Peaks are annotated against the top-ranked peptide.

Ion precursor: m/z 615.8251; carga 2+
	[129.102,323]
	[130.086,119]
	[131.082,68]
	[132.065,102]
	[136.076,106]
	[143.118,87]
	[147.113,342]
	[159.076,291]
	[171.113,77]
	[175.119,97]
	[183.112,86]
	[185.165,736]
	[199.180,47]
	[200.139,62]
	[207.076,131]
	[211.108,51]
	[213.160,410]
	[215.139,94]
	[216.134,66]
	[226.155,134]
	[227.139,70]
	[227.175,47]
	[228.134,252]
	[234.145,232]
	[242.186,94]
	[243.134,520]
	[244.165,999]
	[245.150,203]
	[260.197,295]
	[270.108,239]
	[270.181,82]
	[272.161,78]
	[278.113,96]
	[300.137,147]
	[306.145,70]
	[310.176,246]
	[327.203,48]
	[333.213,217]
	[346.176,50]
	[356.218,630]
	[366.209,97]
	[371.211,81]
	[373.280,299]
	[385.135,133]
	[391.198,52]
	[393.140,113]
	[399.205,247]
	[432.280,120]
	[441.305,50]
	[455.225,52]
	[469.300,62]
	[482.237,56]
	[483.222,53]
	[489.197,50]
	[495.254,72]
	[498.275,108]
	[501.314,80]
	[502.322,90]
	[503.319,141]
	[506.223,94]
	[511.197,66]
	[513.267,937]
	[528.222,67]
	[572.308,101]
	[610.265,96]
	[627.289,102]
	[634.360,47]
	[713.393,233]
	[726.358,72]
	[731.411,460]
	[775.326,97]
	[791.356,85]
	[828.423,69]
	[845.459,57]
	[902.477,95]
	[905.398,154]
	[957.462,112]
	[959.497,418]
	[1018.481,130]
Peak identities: 129.102 = y1-H2O+; 130.086 = y1-NH3+; 131.082 = a2+; 147.113 = y1+; 159.076 = b2+; 216.134 = y2-H2O+; 228.134 = internal-GLG; 234.145 = y2+; 244.165 = a3+; 270.181 = internal-AVV; 272.161 = b3+; 300.137 = internal-PMA; 333.213 = y3+; 366.209 = y7++; 399.205 = internal-PMAV; 432.280 = y4+; 482.237 = b6-H2O+; 483.222 = b6-NH3+; 498.275 = internal-PMAVV; 503.319 = y5+; 634.360 = y6+; 731.411 = y7+; 828.423 = y8-NH3+; 845.459 = y8+; 902.477 = y9+; 959.497 = y10+
ID: TGLGGNPMAVVSK
Confidence in the match: probable
Chemical formula: C52H91N15O17S
Calculated monoisotopic mass: 1229.6438 Da
Error: -6.6 ppm
Share of listed intensity explained: 38%
Bonds covered: 11 of 12
From protein: Lysine-specific histone demethylase 1A (KDM1A, O60341)
Location: 335-347
Taxon: Homo sapiens
Precursor neutral mass: 1229.636 Da

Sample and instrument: Material from Homo sapiens was analysed. Recorded for this sample: clinical group: histologically normal; time: adult; material: CD4+ T cells; extract: basic reversed-phase peptide fractionation; method: basic reversed-phase fractionation, LTQ Orbitrap Elite; fraction: 11. Fragment ions were generated by HCD.